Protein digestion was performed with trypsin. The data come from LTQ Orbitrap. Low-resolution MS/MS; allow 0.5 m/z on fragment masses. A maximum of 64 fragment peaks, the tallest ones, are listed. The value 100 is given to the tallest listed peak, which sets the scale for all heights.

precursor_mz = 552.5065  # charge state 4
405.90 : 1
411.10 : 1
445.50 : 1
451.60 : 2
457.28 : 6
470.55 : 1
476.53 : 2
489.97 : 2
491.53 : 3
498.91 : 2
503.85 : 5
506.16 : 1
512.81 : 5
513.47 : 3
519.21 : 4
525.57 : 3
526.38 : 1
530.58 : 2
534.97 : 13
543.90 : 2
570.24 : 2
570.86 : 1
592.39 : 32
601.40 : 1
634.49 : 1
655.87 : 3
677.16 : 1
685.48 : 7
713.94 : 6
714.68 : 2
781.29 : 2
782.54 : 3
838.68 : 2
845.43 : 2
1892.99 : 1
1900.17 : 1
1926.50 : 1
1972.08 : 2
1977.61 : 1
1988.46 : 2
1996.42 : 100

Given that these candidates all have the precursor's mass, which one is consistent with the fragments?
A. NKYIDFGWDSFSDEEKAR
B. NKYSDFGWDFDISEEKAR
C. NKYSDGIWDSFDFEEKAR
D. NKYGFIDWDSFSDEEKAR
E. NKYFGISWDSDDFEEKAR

Answer: A, NKYIDFGWDSFSDEEKAR. Matched b and y ions stand at 17 for A, 3 for B, 4 for C, 11 for D and 5 for E.

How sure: very strong, 99%
Identified fragments: 534.97: y9^2+, 592.39: y10^2+, 685.48: y11^2+, 457.28: y11^3+, 713.94: y12^2+, 655.87: y16^3+, 519.21: b4, 781.29: b6, 512.81: b8^2+, 570.24: b9^2+